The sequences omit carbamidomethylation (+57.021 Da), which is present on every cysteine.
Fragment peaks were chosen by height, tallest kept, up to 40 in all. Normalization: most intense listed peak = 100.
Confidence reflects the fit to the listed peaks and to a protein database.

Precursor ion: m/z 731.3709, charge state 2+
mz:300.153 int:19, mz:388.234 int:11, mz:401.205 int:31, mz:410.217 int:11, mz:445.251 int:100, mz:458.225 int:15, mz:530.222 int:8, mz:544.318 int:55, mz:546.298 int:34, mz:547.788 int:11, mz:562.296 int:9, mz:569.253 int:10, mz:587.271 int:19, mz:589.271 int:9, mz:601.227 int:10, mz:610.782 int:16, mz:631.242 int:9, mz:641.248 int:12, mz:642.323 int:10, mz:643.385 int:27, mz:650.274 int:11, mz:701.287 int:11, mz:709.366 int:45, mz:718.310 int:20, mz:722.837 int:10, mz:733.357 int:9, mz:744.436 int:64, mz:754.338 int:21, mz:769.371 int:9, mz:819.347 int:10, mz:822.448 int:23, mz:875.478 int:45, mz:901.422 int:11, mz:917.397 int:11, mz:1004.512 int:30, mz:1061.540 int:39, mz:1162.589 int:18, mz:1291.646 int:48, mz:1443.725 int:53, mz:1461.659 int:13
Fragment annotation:
mz,ion
388.234,y3
445.251,y4
544.318,y5
643.385,y6
744.436,y7
875.478,y8
1004.512,y9
1061.540,y10
1162.589,y11
1291.646,y12
300.153,b3
401.205,b4
458.225,b5
587.271,b6
718.310,b7
819.347,b8
569.253,b6-H2O
Hits: {"AVETGEMTVVGVNR": "99%"}
Modifications: none; Elemental formula: C60H104N18O22S; Intensity explained: 60%; Bonds covered: 10 of 13; Protein match: Methylmalonyl-CoA mutase MeaA-like protein (CCNA_03177, A0A0H3CCK3); Protein's organism: Caulobacter vibrioides; Order not shown by the fragments: A1-V2, V12-R14

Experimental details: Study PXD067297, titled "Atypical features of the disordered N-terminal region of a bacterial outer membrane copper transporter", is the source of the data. Taxonomy: Caulobacter vibrioides NA1000. Experimental condition: strain: NA1000; medium: PYE. The protease here was trypsin. Run on timsTOF Pro.